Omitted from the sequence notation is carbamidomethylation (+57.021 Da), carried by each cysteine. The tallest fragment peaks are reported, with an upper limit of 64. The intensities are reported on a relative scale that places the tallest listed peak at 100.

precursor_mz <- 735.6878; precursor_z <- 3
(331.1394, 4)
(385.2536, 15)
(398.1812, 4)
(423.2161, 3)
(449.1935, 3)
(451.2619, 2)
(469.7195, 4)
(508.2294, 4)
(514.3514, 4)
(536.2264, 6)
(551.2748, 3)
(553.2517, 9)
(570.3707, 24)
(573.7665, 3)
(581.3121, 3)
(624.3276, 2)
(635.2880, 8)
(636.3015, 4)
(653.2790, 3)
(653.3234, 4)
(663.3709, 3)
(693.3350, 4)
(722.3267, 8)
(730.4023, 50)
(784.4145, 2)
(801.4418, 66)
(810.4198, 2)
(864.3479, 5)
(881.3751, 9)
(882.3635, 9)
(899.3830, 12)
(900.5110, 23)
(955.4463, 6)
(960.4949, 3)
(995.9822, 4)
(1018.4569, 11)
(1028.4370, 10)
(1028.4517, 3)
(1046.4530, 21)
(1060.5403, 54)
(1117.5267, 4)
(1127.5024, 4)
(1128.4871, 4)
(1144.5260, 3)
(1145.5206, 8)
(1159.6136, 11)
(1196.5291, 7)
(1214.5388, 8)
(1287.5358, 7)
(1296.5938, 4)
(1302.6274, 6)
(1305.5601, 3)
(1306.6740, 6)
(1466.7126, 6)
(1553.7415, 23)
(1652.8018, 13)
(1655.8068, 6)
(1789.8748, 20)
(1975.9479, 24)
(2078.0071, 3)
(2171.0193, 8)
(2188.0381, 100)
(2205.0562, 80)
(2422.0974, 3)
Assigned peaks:
385.2536	y3 +PIR
570.3707	y5 +GK
730.4023	y6 +C
801.4418	y7 +A
900.5110	y8 +V
1060.5403	y9 +C
1159.6136	y10 +V
1306.6740	y11 +F
1466.7126	y12 +C
1553.7415	y13 +S
1652.8018	y14 +V
1789.8748	y15 +H
1975.9479	y16 +W
553.2517	b4
899.3830	b7 +VSC
1046.4530	b8 +F
1145.5206	b9 +V
1305.5601	b10 +C
653.2790	b10++
784.4145	y7-NH3
398.1812	b3-H2O
536.2264	b4-NH3
635.2880	b5-NH3
722.3267	b6-NH3
881.3751	b7-H2O
882.3635	b7-NH3
1028.4370	b8-H2O
1127.5024	b9-H2O
1128.4871	b9-NH3
1287.5358	b10-H2O
1018.4569	a8
1117.5267	a9
2205.0562	parent
423.2161	internal WHV
Suggested sequence: QTWHVSCFVCVACGKPIR, 0.99
PTMs: only the fixed ones
Taxon: Homo sapiens
Observed mass: 2204.042 Da

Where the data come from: Sampled organism(s): Homo sapiens. Proteins were cut into peptides with trypsin. The data come from timsTOF Pro. Fragment peaks have been charge-reduced to 1+ wherever their charge could be determined.